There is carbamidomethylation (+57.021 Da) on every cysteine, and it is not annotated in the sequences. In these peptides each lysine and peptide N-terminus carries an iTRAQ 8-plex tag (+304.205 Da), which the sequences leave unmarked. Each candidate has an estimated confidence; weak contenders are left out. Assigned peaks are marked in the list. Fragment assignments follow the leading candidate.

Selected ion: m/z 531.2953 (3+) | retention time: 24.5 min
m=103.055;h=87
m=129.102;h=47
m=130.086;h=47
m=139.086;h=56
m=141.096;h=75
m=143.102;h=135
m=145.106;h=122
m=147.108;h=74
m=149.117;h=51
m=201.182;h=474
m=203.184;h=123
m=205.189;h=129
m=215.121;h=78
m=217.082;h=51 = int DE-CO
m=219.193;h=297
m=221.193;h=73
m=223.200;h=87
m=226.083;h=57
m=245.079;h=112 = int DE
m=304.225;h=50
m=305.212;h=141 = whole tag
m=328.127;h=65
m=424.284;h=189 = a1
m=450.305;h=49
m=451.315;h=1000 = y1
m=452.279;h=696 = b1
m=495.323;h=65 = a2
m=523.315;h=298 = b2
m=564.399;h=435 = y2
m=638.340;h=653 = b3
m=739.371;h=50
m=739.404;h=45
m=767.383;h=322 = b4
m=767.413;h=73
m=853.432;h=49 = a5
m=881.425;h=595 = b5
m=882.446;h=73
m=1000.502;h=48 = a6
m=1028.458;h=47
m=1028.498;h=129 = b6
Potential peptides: {"FADENFIK": "confident, 99%"}
Modified residues: only the fixed ones | Formula: C60[13C]14H114N16[15N]2O20 | Error: -14.2 ppm | Cleavages seen: 7 of 7 | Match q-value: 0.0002

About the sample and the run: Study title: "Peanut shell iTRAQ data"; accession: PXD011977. The sample was obtained from Arachis hypogaea. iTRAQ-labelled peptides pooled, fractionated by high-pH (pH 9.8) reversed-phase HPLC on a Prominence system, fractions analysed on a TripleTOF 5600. Sample conditions: run type: fraction series; material: shell; extract: high-pH reversed-phase peptide fraction; itraq channels: mixed treatment conditions. Enzymatic digestion was performed using trypsin. Data were collected on TripleTOF 5600.